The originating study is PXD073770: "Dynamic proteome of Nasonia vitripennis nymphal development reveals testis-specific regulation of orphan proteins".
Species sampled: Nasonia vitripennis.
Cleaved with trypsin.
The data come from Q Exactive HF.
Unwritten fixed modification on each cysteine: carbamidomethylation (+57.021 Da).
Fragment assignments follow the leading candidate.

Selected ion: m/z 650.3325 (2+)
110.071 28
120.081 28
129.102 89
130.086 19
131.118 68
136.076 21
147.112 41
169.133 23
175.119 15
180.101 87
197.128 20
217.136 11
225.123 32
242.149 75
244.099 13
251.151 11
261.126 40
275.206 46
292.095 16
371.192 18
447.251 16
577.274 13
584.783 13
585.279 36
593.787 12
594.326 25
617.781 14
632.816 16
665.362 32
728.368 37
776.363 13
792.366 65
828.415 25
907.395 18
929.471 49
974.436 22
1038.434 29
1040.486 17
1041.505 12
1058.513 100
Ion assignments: 1058.513: y9, 129.102: y1-H2O, 242.149: b2, 929.471: y8, 275.206: y2, 147.112: y1, 585.279: y10-NH3²⁺, 225.123: b2-NH3, 665.362: y6, 120.081: imm F, 594.326: y5, 828.415: y7, 136.076: imm Y, 130.086: y1-NH3, 371.192: b3, 1040.486: y9-H2O, 447.251: y4, 584.783: y10-H2O²⁺, 577.274: b10²⁺, 593.787: y10²⁺
Proposed sequence: LQETYAFGDKK (confidence 99%)
Explained intensity: 56% | Cleavages seen: 9 of 10